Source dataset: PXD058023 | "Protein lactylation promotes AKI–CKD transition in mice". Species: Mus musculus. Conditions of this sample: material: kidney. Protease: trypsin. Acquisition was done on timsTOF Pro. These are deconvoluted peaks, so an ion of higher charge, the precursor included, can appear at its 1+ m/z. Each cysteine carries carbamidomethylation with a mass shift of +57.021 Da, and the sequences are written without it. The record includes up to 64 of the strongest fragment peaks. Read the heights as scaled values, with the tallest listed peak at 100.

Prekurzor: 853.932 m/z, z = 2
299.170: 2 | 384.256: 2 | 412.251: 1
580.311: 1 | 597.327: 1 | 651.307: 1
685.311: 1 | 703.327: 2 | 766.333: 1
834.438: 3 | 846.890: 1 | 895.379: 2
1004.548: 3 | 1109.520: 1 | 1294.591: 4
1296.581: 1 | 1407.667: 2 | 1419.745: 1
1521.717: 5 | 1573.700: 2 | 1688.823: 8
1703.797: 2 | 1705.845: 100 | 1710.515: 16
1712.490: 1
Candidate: TGESGAK[+72.0211]GISCIVVEK (40%); other (60%)
Matched peaks:
299.170: 2 (?) | 384.256: 2 (?) | 412.251: 1 (?)
580.311: 1 (?) | 597.327: 1 (?) | 651.307: 1 (?)
685.311: 1 (b7-H2O) | 703.327: 2 (b7) | 766.333: 1 (?)
834.438: 3 (y7) | 846.890: 1 (?) | 895.379: 2 (?)
1004.548: 3 (y9) | 1109.520: 1 (?) | 1294.591: 4 (?)
1296.581: 1 (?) | 1407.667: 2 (?) | 1419.745: 1 (y13)
1521.717: 5 (?) | 1573.700: 2 (?) | 1688.823: 8 (?)
1703.797: 2 (?) | 1705.845: 100 (?) | 1710.515: 16 (?)
1712.490: 1 (?)